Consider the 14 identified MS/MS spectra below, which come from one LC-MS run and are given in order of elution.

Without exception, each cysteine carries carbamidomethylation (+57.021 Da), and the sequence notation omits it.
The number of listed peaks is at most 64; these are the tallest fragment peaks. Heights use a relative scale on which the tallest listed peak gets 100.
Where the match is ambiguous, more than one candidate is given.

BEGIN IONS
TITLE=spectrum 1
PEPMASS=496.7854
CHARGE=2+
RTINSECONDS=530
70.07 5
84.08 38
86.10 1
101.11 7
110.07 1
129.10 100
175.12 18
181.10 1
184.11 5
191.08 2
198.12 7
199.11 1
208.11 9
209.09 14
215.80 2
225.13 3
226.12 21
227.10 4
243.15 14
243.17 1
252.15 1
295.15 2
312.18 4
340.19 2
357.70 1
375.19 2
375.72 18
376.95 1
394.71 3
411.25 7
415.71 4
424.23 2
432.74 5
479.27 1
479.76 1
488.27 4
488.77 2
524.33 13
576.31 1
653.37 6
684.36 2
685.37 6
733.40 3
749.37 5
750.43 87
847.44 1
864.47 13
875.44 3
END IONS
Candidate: KNPEIVHR [near certain, 99%]
Modifications: none
Mass error: -0.1 ppm
Neutral mass: 991.556 Da
Order taken from the database: none
Ions assigned:
175.12	y1 +R
312.18	y2 +H
411.25	y3 +V
524.33	y4 +I
653.37	y5 +E
750.43	y6 +P
375.72	y6^2+
864.47	y7 +N
432.74	y7^2+
243.15	b2 +KN
295.15	y2-NH3
733.40	y6-NH3
847.44	y7-NH3
424.23	y7-NH3^2+
225.13	b2-H2O
226.12	b2-NH3
101.11	a1
488.27	parent-NH3^2+
199.11	internal PE-CO
209.09	internal PE-H2O
227.10	internal PE
340.19	internal PEI
576.31	internal PEIVH
70.07	immonium P
84.08	immonium K-NH3
86.10	immonium L/I
110.07	immonium H

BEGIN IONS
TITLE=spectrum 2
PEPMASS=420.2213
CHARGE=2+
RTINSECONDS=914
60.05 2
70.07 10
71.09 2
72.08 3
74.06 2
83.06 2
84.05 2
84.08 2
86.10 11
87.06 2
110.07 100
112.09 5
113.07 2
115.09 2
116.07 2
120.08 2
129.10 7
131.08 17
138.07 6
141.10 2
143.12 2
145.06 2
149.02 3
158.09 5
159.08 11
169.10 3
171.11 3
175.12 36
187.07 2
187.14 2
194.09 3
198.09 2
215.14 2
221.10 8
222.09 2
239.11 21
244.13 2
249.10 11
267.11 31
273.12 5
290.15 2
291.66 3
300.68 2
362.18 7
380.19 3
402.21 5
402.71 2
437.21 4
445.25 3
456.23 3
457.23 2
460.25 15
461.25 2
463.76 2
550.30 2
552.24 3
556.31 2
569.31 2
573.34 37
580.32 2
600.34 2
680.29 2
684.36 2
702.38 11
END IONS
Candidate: HEIGIDR [near certain, 99%]
Modifications: none
Mass error: -2.0 ppm
Neutral mass: 838.428 Da
Order taken from the database: none
Ions assigned:
175.12	y1 +R
290.15	y2 +D
460.25	y4 +GI
573.34	y5 +I
702.38	y6 +E
267.11	b2 +HE
380.19	b3 +I
437.21	b4 +G
550.30	b5 +I
158.09	y1-NH3
273.12	y2-NH3
556.31	y5-NH3
684.36	y6-H2O
249.10	b2-H2O
362.18	b3-H2O
239.11	a2
143.12	internal IG-CO
171.11	internal IG
84.05	immonium E-H2O
86.10	immonium L/I
110.07	immonium H
112.09	immonium R-NH3

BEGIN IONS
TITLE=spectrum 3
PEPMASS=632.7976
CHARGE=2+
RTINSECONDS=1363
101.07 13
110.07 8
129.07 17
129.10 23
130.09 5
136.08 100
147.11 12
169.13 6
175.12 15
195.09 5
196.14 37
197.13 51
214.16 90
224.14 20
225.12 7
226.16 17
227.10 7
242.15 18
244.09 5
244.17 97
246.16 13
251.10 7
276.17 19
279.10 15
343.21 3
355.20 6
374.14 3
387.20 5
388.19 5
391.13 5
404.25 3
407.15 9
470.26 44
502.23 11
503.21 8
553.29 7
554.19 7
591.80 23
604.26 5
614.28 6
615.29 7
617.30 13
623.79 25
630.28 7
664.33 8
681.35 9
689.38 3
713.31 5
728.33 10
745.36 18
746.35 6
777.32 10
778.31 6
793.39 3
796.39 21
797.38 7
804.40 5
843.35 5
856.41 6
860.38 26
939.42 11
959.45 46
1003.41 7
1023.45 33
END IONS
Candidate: QIYDQM[+15.9949]PEPK [near certain, 99%]
Modifications: oxidation on M6
Mass error: +0.1 ppm
Neutral mass: 1263.581 Da
Order taken from the database: Q1-I2, P7-E8
Ions assigned:
147.11	y1 +K
244.17	y2 +P
470.26	y4 +PE
617.30	y5 +M[+15.9949]
745.36	y6 +Q
860.38	y7 +D
1023.45	y8 +Y
242.15	b2 +QI
129.10	y1-H2O
130.09	y1-NH3
226.16	y2-H2O
355.20	y3-H2O
728.33	y6-NH3
796.39	y7-CH4SO
843.35	y7-NH3
959.45	y8-CH4SO
224.14	b2-H2O
225.12	b2-NH3
387.20	b3-H2O
388.19	b3-NH3
502.23	b4-H2O
503.21	b4-NH3
630.28	b5-H2O
777.32	b6-H2O
778.31	b6-NH3
1003.41	b8-H2O
101.07	a1
214.16	a2
623.79	parent-H2O^2+
227.10	internal PE
244.09	internal DQ
251.10	internal YD-CO
279.10	internal YD
374.14	internal M[+15.9949]PE
391.13	internal DQM[+15.9949]
407.15	internal YDQ
554.19	internal YDQM[+15.9949]
136.08	immonium Y

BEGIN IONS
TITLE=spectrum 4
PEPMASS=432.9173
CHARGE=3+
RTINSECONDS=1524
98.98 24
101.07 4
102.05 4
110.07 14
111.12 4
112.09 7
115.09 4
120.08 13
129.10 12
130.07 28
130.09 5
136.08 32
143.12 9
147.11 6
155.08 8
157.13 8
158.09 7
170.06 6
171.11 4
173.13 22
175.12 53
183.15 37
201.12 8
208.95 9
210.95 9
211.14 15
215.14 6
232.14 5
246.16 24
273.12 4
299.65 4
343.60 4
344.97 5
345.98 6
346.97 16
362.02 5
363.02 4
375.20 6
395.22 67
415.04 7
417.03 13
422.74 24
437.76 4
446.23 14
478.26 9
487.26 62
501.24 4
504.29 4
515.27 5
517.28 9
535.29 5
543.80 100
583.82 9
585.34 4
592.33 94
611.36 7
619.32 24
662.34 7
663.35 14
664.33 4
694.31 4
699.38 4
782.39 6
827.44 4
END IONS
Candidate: IPLENQGLTRR [near certain, 99%]
Modifications: none
Mass error: -0.7 ppm
Neutral mass: 1295.730 Da
Order taken from the database: N5-R10
Ions assigned:
175.12	y1 +R
422.74	y7^2+
487.26	y8^2+ +E
543.80	y9^2+ +L
592.33	y10^2+ +P
395.22	y10^3+
211.14	b2 +IP
158.09	y1-NH3
827.44	y7-NH3
478.26	y8-H2O^2+
583.82	y10-NH3^2+
183.15	a2
143.12	internal GL-CO
171.11	internal GL
215.14	internal LT
101.07	immonium Q
102.05	immonium E
112.09	immonium R-NH3

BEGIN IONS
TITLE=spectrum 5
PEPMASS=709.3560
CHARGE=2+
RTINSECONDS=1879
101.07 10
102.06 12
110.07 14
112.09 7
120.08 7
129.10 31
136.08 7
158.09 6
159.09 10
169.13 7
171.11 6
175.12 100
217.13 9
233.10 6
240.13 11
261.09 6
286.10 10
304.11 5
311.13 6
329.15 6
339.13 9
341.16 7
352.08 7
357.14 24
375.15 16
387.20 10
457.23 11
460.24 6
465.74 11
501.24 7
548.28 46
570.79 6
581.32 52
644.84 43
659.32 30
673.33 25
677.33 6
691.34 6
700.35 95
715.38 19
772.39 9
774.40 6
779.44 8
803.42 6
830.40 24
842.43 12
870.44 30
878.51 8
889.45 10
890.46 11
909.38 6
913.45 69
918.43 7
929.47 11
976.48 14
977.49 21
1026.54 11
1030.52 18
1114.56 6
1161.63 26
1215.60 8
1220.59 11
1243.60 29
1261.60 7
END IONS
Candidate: ESSALPREPFER [near certain, 99%]
Modifications: none
Mass error: -1.6 ppm
Neutral mass: 1416.697 Da
Order taken from the database: P6-R7, P9-F10
Ions assigned:
175.12	y1 +R
548.28	y4 +PFE
677.33	y5 +E
465.74	y7^2+ +PR
644.84	y11^2+
304.11	b3 +ESS
375.15	b4 +A
870.44	b8
1114.56	b10 +PF
1243.60	b11 +E
158.09	y1-NH3
659.32	y5-H2O
913.45	y7-NH3
457.23	y7-NH3^2+
1026.54	y8-NH3
286.10	b3-H2O
357.14	b4-H2O
102.06	a1
842.43	a8
1215.60	a11
700.35	parent-H2O^2+
112.09	immonium R-NH3
120.08	immonium F
Probably co-isolated: MEQTVDTLNPDR [z=2] - b2 261.09, y3 387.20, y4 501.24, y6 715.38, y7 830.40, b8 918.43, y8 929.47, y9 1030.52

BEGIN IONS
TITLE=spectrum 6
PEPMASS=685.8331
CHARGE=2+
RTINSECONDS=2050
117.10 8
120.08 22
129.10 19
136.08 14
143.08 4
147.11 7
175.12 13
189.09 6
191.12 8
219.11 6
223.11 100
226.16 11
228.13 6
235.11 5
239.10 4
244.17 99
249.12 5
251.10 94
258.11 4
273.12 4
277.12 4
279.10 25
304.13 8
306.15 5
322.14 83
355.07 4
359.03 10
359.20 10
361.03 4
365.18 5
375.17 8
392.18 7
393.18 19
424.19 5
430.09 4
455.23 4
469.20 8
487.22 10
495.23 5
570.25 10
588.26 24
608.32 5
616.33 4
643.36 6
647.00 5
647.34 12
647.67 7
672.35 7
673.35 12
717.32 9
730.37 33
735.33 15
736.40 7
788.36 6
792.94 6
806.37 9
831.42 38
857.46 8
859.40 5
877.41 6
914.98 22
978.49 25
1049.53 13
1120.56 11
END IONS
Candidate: SYAAFTGGGTVDPK [near certain, 99%]
Modifications: none
Mass error: +0.2 ppm
Neutral mass: 1369.652 Da
Order taken from the database: S1-Y2, G9-V11
Ions assigned:
147.11	y1 +K
244.17	y2 +P
359.20	y3 +D
616.33	y6 +GTV
673.35	y7 +G
730.37	y8 +G
831.42	y9 +T
978.49	y10 +F
1049.53	y11 +A
1120.56	y12 +A
251.10	b2 +SY
322.14	b3 +A
393.18	b4 +A
129.10	y1-H2O
226.16	y2-H2O
304.13	b3-H2O
375.17	b4-H2O
223.11	a2
365.18	a4
143.08	internal AA
191.12	internal AF-CO
219.11	internal AF
235.11	internal YA
249.12	internal FT
273.12	internal TGGG
306.15	internal YAA
120.08	immonium F
136.08	immonium Y

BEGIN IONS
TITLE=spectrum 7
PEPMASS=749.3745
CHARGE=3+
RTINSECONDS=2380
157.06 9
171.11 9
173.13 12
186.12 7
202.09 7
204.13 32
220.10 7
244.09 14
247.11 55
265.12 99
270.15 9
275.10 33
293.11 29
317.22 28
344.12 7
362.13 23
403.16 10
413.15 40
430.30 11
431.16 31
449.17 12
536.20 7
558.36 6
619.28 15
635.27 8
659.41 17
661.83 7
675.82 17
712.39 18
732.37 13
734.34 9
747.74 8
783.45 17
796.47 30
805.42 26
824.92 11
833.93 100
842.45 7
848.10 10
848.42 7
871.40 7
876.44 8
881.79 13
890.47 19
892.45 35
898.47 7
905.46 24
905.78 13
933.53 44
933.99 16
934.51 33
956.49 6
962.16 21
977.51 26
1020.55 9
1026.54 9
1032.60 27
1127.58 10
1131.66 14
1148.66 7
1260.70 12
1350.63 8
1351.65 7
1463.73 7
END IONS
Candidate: EYSSLGGEYEVVHHTQLLGK [near certain, 99%]
Modifications: none
Mass error: +0.1 ppm
Neutral mass: 2245.102 Da
Order taken from the database: E1-Y2, G7-E8, G19-K20
Ions assigned:
204.13	y2 +GK
317.22	y3 +L
430.30	y4 +L
558.36	y5 +Q
659.41	y6 +T
796.47	y7 +H
933.53	y8 +H
1032.60	y9 +V
1131.66	y10 +V
1260.70	y11 +E
712.39	y12^2+ +Y
805.42	y14^2+ +GE
833.93	y15^2+ +G
890.47	y16^2+ +L
933.99	y17^2+ +S
977.51	y18^2+ +S
293.11	b2 +EY
186.12	y2-H2O
824.92	y15-H2O^2+
275.10	b2-H2O
362.13	b3-H2O
449.17	b4-H2O
265.12	a2
171.11	internal LG
244.09	internal GGE

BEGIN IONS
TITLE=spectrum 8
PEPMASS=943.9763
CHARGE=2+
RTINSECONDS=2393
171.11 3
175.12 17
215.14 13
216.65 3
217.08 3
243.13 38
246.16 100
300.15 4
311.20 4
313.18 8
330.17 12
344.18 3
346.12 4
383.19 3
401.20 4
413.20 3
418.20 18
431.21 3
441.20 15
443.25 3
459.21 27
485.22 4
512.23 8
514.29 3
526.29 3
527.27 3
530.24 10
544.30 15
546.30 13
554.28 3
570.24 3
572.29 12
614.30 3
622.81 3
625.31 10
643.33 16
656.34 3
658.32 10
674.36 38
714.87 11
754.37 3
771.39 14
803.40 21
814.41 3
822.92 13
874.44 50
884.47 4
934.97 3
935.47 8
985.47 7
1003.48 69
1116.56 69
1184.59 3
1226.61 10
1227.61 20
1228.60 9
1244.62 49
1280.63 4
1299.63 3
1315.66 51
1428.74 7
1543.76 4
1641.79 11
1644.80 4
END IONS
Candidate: LETDLAQLEAEGAKGDAR [near certain, 99%]
Modifications: none
Mass error: -0.0 ppm
Neutral mass: 1885.938 Da
Order taken from the database: L1-E2, G12-A13, G15-D16
Ions assigned:
175.12	y1 +R
246.16	y2 +A
418.20	y4 +GD
546.30	y5 +K
674.36	y7 +GA
803.40	y8 +E
874.44	y9 +A
1003.48	y10 +E
1116.56	y11 +L
1244.62	y12 +Q
622.81	y12^2+
1315.66	y13 +A
1428.74	y14 +L
714.87	y14^2+
1543.76	y15 +D
822.92	y16^2+ +T
243.13	b2 +LE
344.18	b3 +T
459.21	b4 +D
572.29	b5 +L
643.33	b6 +A
771.39	b7 +Q
884.47	b8 +L
1641.79	b16
985.47	y10-H2O
1226.61	y12-H2O
614.30	y12-NH3^2+
441.20	b4-H2O
554.28	b5-H2O
625.31	b6-H2O
215.14	a2
431.21	a4
544.30	a5
934.97	parent-H2O^2+
935.47	parent-NH3^2+
217.08	internal TD
300.15	internal DLA
313.18	internal LAQ
330.17	internal TDL
346.12	internal ETD
401.20	internal TDLA

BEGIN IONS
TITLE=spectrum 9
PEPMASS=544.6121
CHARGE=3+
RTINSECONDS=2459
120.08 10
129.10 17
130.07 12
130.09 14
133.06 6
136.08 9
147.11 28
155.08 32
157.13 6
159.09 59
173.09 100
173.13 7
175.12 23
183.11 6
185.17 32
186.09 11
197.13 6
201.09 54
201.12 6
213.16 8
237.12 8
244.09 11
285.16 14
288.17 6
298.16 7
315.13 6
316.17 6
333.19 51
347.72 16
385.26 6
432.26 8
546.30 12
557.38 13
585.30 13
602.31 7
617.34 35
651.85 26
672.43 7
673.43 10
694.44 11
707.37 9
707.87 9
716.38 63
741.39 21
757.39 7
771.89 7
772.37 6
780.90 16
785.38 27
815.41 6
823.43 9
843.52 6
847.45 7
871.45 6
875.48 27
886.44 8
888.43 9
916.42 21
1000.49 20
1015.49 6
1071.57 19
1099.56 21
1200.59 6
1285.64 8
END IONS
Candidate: AEEVRAEMVANVWK [near certain, 99%]
Modifications: none
Mass error: +0.5 ppm
Neutral mass: 1630.814 Da
Order taken from the database: A6-E7
Ions assigned:
147.11	y1 +K
333.19	y2 +W
432.26	y3 +V
546.30	y4 +N
617.34	y5 +A
847.45	y7 +MV
602.31	y10^2+ +RAE
651.85	y11^2+ +V
716.38	y12^2+ +E
780.90	y13^2+ +E
201.09	b2 +AE
585.30	b5 +EVR
785.38	b7 +AE
916.42	b8 +M
1015.49	b9 +V
129.10	y1-H2O
130.09	y1-NH3
316.17	y2-NH3
707.37	y12-H2O^2+
707.87	y12-NH3^2+
771.89	y13-H2O^2+
772.37	y13-NH3^2+
173.09	a2
888.43	a8
186.09	internal AN
285.16	internal VAN
159.09	immonium W

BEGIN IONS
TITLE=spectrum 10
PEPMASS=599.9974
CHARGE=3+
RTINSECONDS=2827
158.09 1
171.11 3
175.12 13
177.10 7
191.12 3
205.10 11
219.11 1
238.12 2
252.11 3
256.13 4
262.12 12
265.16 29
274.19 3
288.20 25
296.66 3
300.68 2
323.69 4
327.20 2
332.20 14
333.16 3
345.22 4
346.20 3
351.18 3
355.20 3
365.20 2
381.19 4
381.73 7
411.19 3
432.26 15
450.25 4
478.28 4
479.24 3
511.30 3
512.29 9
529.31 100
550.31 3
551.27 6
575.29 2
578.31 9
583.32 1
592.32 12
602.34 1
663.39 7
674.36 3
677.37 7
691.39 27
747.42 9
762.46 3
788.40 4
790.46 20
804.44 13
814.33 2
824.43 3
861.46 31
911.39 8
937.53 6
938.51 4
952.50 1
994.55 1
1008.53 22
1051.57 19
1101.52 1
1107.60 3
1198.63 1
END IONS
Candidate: IGAVHNVVFGGFAPSAVR [near certain, 99%]
Modifications: none
Mass error: +1.0 ppm
Neutral mass: 1796.970 Da
Order taken from the database: I1-G2, A3-H5
Ions assigned:
175.12	y1 +R
274.19	y2 +V
345.22	y3 +A
432.26	y4 +S
529.31	y5 +P
265.16	y5^2+
300.68	y6^2+ +A
747.42	y7 +F
804.44	y8 +G
861.46	y9 +G
1008.53	y10 +F
1107.60	y11 +V
171.11	b2 +IG
478.28	b5 +AVH
592.32	b6 +N
296.66	b6^2+
691.39	b7 +V
346.20	b7^2+
790.46	b8 +V
937.53	b9 +F
994.55	b10 +G
1051.57	b11 +G
1198.63	b12 +F
158.09	y1-NH3
511.30	y5-H2O
512.29	y5-NH3
583.32	y6-NH3
575.29	b6-NH3
674.36	b7-NH3
663.39	a7
762.46	a8
177.10	internal FG-CO
191.12	internal FA-CO
205.10	internal FG
219.11	internal FA
238.12	internal APS-H2O
252.11	internal HN
256.13	internal APS
262.12	internal FGG
333.16	internal GGFA
351.18	internal VHN
355.20	internal PSAV
450.25	internal VHNV

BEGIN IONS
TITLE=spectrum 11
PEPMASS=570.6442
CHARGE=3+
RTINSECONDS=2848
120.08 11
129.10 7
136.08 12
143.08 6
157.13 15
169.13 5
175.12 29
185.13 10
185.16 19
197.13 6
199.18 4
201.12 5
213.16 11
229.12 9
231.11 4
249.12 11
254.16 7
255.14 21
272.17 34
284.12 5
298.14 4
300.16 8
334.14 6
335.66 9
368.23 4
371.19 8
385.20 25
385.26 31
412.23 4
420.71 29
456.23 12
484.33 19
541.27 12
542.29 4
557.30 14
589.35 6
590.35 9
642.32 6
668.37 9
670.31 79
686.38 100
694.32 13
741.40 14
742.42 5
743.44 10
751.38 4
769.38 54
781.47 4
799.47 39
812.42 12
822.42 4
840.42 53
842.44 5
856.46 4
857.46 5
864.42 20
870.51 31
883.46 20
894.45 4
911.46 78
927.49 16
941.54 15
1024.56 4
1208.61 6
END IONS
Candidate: RPSAEEVAALDSVLPR [near certain, 99%]
Modifications: none
Mass error: -0.0 ppm
Neutral mass: 1708.911 Da
Order taken from the database: R1-P2, S3-A4, D11-S12
Ions assigned:
175.12	y1 +R
272.17	y2 +P
385.26	y3 +L
484.33	y4 +V
686.38	y6 +DS
799.47	y7 +L
870.51	y8 +A
941.54	y9 +A
254.16	b2 +RP
412.23	b4 +SA
541.27	b5 +E
670.31	b6 +E
335.66	b6^2+
769.38	b7 +V
385.20	b7^2+
840.42	b8 +A
420.71	b8^2+
911.46	b9 +A
456.23	b9^2+
255.14	y2-NH3
368.23	y3-NH3
668.37	y6-H2O
751.38	b7-H2O
642.32	a6
812.42	a8
883.46	a9
143.08	internal AA
157.13	internal AL-CO
185.13	internal AL
185.16	internal VL-CO
201.12	internal EV-CO
213.16	internal VL
229.12	internal EV
300.16	internal EVA
371.19	internal EVAA

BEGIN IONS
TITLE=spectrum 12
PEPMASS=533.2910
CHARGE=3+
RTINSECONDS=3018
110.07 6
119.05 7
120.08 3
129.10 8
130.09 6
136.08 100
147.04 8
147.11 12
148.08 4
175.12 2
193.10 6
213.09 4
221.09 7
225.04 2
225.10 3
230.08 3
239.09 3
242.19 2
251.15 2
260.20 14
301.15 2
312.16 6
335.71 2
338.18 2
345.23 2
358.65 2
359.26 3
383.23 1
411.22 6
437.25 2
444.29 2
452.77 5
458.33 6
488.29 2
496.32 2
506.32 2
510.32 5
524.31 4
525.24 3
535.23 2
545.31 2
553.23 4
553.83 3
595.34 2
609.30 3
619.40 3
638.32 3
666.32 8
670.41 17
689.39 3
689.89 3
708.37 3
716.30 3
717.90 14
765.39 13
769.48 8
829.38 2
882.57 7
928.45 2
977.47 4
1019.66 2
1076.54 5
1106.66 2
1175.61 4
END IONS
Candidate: YGGDVSHLVPDVVLK [near certain, 99%]
Modifications: none
Mass error: +0.0 ppm
Neutral mass: 1596.851 Da
Order taken from the database: G3-V5, P10-D11
Ions assigned:
147.11	y1 +K
260.20	y2 +L
359.26	y3 +V
458.33	y4 +V
670.41	y6 +PD
335.71	y6^2+
769.48	y7 +V
882.57	y8 +L
510.32	y9^2+ +H
1106.66	y10 +S
553.83	y10^2+
689.39	y13^2+ +GDV
717.90	y14^2+ +G
221.09	b2 +YG
716.30	b7
358.65	b7^2+
829.38	b8 +L
928.45	b9 +V
129.10	y1-H2O
130.09	y1-NH3
242.19	y2-H2O
545.31	y10-NH3^2+
193.10	a2
213.09	internal PD
225.10	internal SH
230.08	internal GGD
251.15	internal HL
312.16	internal VPD
338.18	internal SHL
411.22	internal VPDV
437.25	internal VSHL
524.31	internal PDVVL
110.07	immonium H
136.08	immonium Y
689.89	y13^2+ 13C

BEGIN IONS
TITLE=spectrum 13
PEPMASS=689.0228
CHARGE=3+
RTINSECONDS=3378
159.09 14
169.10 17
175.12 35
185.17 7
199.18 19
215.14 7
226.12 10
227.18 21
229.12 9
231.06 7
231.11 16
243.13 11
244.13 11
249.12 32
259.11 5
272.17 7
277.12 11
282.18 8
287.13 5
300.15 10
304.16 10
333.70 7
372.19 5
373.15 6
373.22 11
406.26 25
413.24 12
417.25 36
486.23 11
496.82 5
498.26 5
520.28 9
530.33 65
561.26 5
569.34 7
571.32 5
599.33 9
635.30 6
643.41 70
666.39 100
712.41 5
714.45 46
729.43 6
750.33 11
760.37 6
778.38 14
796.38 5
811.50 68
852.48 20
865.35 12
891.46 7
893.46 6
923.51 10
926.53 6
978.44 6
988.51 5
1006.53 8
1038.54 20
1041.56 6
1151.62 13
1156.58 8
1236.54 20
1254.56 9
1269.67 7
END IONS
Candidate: EFIDKYLDDDPALLLER [near certain, 99%]
Modifications: none
Mass error: +2.4 ppm
Neutral mass: 2064.047 Da
Order taken from the database: E1-F2, I3-Y6
Ions assigned:
175.12	y1 +R
304.16	y2 +E
417.25	y3 +L
530.33	y4 +L
643.41	y5 +L
714.45	y6 +A
811.50	y7 +P
406.26	y7^2+
926.53	y8 +D
1041.56	y9 +D
1156.58	y10 +D
1269.67	y11 +L
277.12	b2 +EF
796.38	b6
1254.56	b10
287.13	y2-NH3
259.11	b2-H2O
372.19	b3-H2O
778.38	b6-H2O
891.46	b7-H2O
561.26	b9-H2O^2+
1236.54	b10-H2O
249.12	a2
169.10	internal PA
199.18	internal LL-CO
215.14	internal LE-CO
227.18	internal LL
229.12	internal ID
231.06	internal DD
243.13	internal LE
244.13	internal DK
282.18	internal PAL
520.28	internal IDKY

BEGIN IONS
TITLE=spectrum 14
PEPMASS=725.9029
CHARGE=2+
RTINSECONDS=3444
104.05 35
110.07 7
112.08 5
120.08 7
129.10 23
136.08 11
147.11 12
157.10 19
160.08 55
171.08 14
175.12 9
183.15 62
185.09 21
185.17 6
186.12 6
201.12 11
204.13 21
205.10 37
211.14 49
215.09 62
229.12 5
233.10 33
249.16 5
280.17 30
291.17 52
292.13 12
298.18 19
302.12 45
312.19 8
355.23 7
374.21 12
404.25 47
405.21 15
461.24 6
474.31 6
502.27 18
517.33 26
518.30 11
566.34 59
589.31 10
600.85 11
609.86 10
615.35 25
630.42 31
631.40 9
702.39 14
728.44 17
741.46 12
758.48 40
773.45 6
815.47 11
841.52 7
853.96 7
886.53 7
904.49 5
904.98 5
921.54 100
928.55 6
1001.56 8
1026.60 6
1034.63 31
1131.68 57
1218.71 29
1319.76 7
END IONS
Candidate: MTSPLYQLILSGK [near certain, 99%]
Modifications: none
Mass error: +0.8 ppm
Neutral mass: 1449.791 Da
Order taken from the database: none
Ions assigned:
147.11	y1 +K
204.13	y2 +G
291.17	y3 +S
404.25	y4 +L
517.33	y5 +I
630.42	y6 +L
758.48	y7 +Q
921.54	y8 +Y
1034.63	y9 +L
1131.68	y10 +P
566.34	y10^2+
1218.71	y11 +S
609.86	y11^2+
1319.76	y12 +T
233.10	b2 +MT
129.10	y1-H2O
186.12	y2-H2O
741.46	y7-NH3
600.85	y11-H2O^2+
215.09	b2-H2O
302.12	b3-H2O
205.10	a2
157.10	internal SP-CO
183.15	internal PL-CO
185.09	internal SP
201.12	internal LS
211.14	internal PL
280.17	internal SPL-H2O
292.13	internal YQ
298.18	internal SPL
355.23	internal QLI
374.21	internal PLY
461.24	internal SPLY
502.27	internal PLYQ
518.30	internal LYQL
615.35	internal PLYQL
728.44	internal PLYQLI
104.05	immonium M
136.08	immonium Y

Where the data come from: Derived from Frankia alni ACN14a. Sample details: strain: ACN14a. enzyme=trypsin. Instrument of acquisition: Q Exactive.